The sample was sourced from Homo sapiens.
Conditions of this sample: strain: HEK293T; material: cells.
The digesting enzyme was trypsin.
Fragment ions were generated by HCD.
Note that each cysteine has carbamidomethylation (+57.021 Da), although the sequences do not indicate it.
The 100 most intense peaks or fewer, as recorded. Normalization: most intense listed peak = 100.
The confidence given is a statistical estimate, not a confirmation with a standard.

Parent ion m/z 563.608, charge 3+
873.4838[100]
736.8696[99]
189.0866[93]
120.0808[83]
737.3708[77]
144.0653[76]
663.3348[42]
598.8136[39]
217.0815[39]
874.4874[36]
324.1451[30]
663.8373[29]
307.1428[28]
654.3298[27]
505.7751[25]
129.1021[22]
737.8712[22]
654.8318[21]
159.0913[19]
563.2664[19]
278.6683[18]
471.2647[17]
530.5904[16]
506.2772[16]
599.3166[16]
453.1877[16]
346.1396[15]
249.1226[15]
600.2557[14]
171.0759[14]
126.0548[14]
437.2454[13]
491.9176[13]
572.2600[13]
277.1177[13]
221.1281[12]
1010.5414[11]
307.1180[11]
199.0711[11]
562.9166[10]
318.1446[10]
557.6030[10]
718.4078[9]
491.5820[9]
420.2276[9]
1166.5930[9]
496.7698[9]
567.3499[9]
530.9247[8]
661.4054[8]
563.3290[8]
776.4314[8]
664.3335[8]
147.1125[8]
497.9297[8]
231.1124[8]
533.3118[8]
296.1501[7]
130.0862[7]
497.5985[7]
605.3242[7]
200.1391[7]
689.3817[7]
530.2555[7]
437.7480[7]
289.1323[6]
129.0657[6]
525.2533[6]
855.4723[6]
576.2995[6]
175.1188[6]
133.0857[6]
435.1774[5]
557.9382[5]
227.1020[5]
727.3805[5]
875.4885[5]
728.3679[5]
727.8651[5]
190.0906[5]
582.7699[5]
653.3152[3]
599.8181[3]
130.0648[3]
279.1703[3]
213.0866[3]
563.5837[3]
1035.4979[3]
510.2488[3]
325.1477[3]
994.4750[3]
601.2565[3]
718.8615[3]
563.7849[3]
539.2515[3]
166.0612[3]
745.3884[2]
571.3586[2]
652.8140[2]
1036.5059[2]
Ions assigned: {"147.1125": "y1", "307.1428": "y2", "420.2276": "y3", "533.3118": "y4", "661.4054": "y5", "776.4314": "y6", "873.4838": "y7", "437.2454": "y7++", "1010.5414": "y8", "505.7751": "y8++", "598.8136": "y9++", "663.3348": "y10++", "736.8696": "y11++", "491.5820": "y11+++", "217.0815": "b2", "129.1021": "y1-H2O", "130.0862": "y1-NH3", "289.1323": "y2-H2O", "855.4723": "y7-H2O", "496.7698": "y8-H2O++", "654.3298": "y10-H2O++", "727.8651": "y11-H2O++", "199.0711": "b2-H2O", "346.1396": "b3-H2O", "189.0866": "a2", "557.6030": "prec-H2O+++", "213.0866": "int PD", "221.1281": "int TF-CO", "231.1124": "int TF-H2O", "249.1226": "int TF", "277.1177": "int FE", "296.1501": "int WH-CO", "324.1451": "int WH", "435.1774": "int EWH-H2O", "453.1877": "int EWH", "567.3499": "int PDKLL", "600.2557": "int FEWH", "727.3805": "int PDKLLC", "120.0808": "F immonium", "159.0913": "W immonium", "190.0906": "a2 isotope", "325.1477": "int WH isotope", "437.7480": "y7++ isotope", "491.9176": "y11+++ isotope", "506.2772": "y8++ isotope", "557.9382": "prec-H2O+++ isotope", "599.3166": "y9++ isotope", "599.8181": "y9++ 2nd isotope", "601.2565": "int FEWH isotope", "654.8318": "y10-H2O++ isotope", "663.8373": "y10++ isotope", "664.3335": "y10++ 2nd isotope", "728.3679": "y11-H2O++ isotope", "737.3708": "y11++ isotope", "737.8712": "y11++ 2nd isotope", "874.4874": "y7 isotope", "875.4885": "y7 2nd isotope"}
Match: DTFEWHPDKLLCK, very strong, 99%
Mods: only the fixed ones
Monoisotopic mass: 1687.8028 Da
Bond coverage: 11 of 12